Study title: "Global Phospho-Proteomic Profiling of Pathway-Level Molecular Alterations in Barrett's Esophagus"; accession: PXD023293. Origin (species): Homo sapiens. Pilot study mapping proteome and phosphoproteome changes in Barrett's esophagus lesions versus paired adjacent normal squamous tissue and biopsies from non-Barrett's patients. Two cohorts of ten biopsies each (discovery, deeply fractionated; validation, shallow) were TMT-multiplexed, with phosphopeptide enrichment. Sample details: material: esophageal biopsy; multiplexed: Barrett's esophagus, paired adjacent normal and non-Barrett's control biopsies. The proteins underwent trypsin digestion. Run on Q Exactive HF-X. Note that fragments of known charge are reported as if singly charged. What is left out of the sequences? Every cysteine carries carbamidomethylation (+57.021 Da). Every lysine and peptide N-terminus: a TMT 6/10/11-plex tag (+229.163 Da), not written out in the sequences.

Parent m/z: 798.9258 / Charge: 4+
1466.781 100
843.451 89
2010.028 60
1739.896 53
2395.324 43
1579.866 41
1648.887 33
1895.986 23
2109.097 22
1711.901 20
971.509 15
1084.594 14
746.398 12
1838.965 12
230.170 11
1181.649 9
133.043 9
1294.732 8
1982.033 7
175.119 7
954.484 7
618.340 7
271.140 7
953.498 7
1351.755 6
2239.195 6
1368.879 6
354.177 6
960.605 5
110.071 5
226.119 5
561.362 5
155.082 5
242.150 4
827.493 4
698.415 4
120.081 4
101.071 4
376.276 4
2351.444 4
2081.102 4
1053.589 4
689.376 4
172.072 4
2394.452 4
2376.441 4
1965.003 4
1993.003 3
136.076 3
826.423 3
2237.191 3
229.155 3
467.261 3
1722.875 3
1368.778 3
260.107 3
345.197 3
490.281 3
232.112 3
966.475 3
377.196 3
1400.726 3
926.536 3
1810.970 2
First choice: DVNLRPEQLGDICVGNVLQPGAGAIMAR, probability 0.99
Modified residues: only the fixed ones
Formula: C133[13C]4H231N40[15N]O42S2
Monoisotopic mass: 3191.6746 Da
Precursor error: -0.2 ppm
Explained intensity: 79%
Bonds covered: 21 of 27
Order taken from the database: V2-R5, P6-E7, G23-A24, M26-A27
Peaks accounted for:
1466.781 100 (b11+)
843.451 89 (y9+)
2010.028 60 (b16+)
1739.896 53 (b13+)
2395.324 43 (?)
1579.866 41 (b12+)
1648.887 33 (?)
1895.986 23 (b15+)
2109.097 22 (b17+)
1711.901 20 (a13+)
971.509 15 (y10+)
1084.594 14 (y11+)
746.398 12 (y8+)
1838.965 12 (b14+)
230.170 11 (intact tag)
1181.649 9 (b8+)
133.043 9 (imm C(cam))
1294.732 8 (b9+)
1982.033 7 (a16+)
175.119 7 (y1+)
954.484 7 (y10-NH3+)
618.340 7 (y6+)
271.140 7 (internal VGN)
953.498 7 (?)
1351.755 6 (b10+)
2239.195 6 (?)
1368.879 6 (?)
354.177 6 (internal QPGA)
960.605 5 (?)
110.071 5 (?)
226.119 5 (internal QP)
561.362 5 (?)
155.082 5 (internal PG)
242.150 4 (internal QL)
827.493 4 (b5+)
698.415 4 (?)
120.081 4 (?)
101.071 4 (imm Q)
376.276 4 (?)
2351.444 4 (?)
2081.102 4 (a17+)
1053.589 4 (b7+)
689.376 4 (y7+)
172.072 4 (internal GN)
2394.452 4 (?)
2376.441 4 (?)
1965.003 4 (?)
1993.003 3 (b16-NH3+)
136.076 3 (?)
826.423 3 (y9-NH3+)
2237.191 3 (?)
229.155 3 (?)
467.261 3 (internal PGAGAI)
1722.875 3 (b13-NH3+)
1368.778 3 (?)
260.107 3 (internal CV)
345.197 3 (b1+)
490.281 3 (y4+)
232.112 3 (internal CV-CO)
966.475 3 (?)
377.196 3 (y3+)
1400.726 3 (?)
926.536 3 (?)
1810.970 2 (a14+)